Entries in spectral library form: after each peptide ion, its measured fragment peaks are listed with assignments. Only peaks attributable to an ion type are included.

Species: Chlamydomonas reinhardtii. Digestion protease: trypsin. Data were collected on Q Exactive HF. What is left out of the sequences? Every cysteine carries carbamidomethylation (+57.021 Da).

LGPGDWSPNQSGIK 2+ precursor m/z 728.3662
- 1285.61 27 <y(12)>
- 1131.54 40 <y(10)>
- 1016.51 56 <y(9)>
- 830.43 96 <y(8)>
- 743.40 100 <y(7)>
- 646.34 7 <y(6)>
- 597.29 6 <internal PNQSGI>
- 543.22 4 <internal PGDWS>
- 404.25 6 <y(4)>
- 340.16 2 <internal PNQ>
- 327.13 5 <internal GPGD>
- 317.22 1 <y(3)>
- 302.11 1 <internal DW>
- 270.11 13 <internal PGD>
- 171.11 1 <b(2)>
- 159.09 1 <immonium W>
- 155.08 2 <internal GP>
- 147.11 3 <y(1)>
- 143.12 1 <a(2)>
- 130.09 1 <y(1)-NH3>
- 129.10 2 <y(1)-H2O>
Confidence: confident

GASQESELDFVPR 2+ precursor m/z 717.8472
- 1091.54 48 <y(9)>
- 962.50 100 <y(8)>
- 746.43 27 <y(6)>
- 518.31 21 <y(4)>
- 272.17 14 <y(2)>
- 255.15 4 <y(2)-NH3>
- 216.10 6 <b(3)>
- 175.12 9 <y(1)>
- 120.08 4 <immonium F>
- 102.06 2 <immonium E>
- 101.07 4 <a(2)>
Confidence: confident